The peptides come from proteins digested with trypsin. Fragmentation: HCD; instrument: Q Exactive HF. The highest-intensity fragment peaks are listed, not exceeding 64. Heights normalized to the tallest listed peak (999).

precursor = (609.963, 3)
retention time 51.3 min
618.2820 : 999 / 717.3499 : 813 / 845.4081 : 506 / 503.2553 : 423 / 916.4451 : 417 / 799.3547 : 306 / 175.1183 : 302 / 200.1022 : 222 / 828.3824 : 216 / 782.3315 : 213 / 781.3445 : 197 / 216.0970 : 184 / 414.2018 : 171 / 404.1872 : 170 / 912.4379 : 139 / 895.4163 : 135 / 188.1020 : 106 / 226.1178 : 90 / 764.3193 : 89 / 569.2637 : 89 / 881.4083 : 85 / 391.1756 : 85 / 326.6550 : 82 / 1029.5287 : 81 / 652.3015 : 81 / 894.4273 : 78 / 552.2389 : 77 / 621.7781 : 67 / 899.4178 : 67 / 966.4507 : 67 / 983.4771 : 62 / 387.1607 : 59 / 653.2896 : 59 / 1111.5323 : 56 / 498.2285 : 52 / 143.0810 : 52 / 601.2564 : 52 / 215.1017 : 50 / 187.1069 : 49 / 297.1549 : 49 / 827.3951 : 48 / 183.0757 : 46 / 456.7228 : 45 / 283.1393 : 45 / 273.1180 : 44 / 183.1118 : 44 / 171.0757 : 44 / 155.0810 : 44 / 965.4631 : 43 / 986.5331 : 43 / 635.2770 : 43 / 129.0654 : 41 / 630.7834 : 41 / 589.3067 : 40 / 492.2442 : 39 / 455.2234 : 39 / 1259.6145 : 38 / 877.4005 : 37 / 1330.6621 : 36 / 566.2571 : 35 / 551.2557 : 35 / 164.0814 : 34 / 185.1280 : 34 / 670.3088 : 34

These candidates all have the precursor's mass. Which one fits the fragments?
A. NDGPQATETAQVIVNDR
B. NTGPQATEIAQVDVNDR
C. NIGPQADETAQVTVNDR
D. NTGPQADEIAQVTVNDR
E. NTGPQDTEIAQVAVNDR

Choose B, NTGPQATEIAQVDVNDR. b and y ions that find a matching peak: 3 for A, 19 for B, 3 for C, 9 for D and 7 for E.

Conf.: very strong
Annotation:
| m/z | ion |
|---|---|
| 155.0810 | int. GP |
| 175.1183 | y1 |
| 185.1280 | int. IA |
| 187.1069 | int. VD-CO |
| 188.1020 | a2 |
| 200.1022 | int. QA |
| 215.1017 | int. VD |
| 216.0970 | b2 |
| 226.1178 | int. PQ |
| 273.1180 | b3 |
| 283.1393 | int. GPQ |
| 297.1549 | int. PQA |
| 387.1607 | y3-NH3 |
| 404.1872 | y3 |
| 414.2018 | y7-H2O++ |
| 498.2285 | b5 |
| 503.2553 | y4 |
| 551.2557 | b6-H2O |
| 552.2389 | b6-NH3 |
| 569.2637 | b6 |
| 601.2564 | y5-NH3 |
| 618.2820 | y5 |
| 652.3015 | b7-H2O |
| 653.2896 | b7-NH3 |
| 670.3088 | b7 |
| 717.3499 | y6 |
| 781.3445 | b8-H2O |
| 782.3315 | b8-NH3 |
| 799.3547 | b8 |
| 827.3951 | y7-H2O |
| 828.3824 | y7-NH3 |
| 845.4081 | y7 |
| 894.4273 | b9-H2O |
| 895.4163 | b9-NH3 |
| 899.4178 | y8-NH3 |
| 912.4379 | b9 |
| 916.4451 | y8 |
| 965.4631 | b10-H2O |
| 966.4507 | b10-NH3 |
| 983.4771 | b10 |
| 1029.5287 | y9 |
| 1111.5323 | b11 |
| 1259.6145 | y11 |
| 1330.6621 | y12 |